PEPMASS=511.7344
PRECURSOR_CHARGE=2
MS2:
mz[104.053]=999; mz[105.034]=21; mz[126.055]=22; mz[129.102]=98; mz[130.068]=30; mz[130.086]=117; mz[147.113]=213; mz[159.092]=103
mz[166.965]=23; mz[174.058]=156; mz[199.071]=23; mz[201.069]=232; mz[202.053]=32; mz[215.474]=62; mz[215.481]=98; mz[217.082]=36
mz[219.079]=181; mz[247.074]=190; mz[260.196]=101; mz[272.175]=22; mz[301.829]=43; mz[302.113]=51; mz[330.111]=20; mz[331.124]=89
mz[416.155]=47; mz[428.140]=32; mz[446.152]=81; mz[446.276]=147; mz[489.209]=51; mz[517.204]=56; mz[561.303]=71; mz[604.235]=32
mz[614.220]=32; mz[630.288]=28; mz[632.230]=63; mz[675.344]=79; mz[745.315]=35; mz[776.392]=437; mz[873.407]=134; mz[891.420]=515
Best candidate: MDTNDWLK
Est. probability: 0.99
PTMs: none; Chemical formula: C44H67N11O15S; Precursor error: +0.4 ppm; Bonds covered: 7 of 7; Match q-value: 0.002; Species: Synechocystis sp.; Order taken from the database: none
Ions assigned:
m/z 147.113: y1 +K
m/z 260.196: y2 +L
m/z 446.276: y3 +W
m/z 561.303: y4 +D
m/z 675.344: y5 +N
m/z 776.392: y6 +T
m/z 891.420: y7 +D
m/z 247.074: b2 +MD
m/z 129.102: y1-H2O
m/z 130.086: y1-NH3
m/z 873.407: y7-H2O
m/z 330.111: b3-H2O
m/z 219.079: a2
m/z 199.071: DT-H2O internal
m/z 217.082: DT internal
m/z 302.113: DW internal
m/z 331.124: DTN internal
m/z 416.155: NDW internal
m/z 446.152: DTND internal
m/z 517.204: TNDW internal
m/z 104.053: immonium M
m/z 159.092: immonium W

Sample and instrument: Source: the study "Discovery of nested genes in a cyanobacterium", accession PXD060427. The sample was prepared from Synechocystis sp. PCC 6803. Sample details: strain: PCC 6803 wild type; material: cells; genotype: wild type carrying rhamnose-inducible FLAG-tagged protein plasmid; medium: CD medium, high-density cultivation; time: 24 h after rhamnose induction; extract: anti-FLAG co-immunoprecipitation eluate. Digestion was done with trypsin. The peptides were measured on Q Exactive HF. These are deconvoluted peaks, so an ion of higher charge, the precursor included, can appear at its 1+ m/z.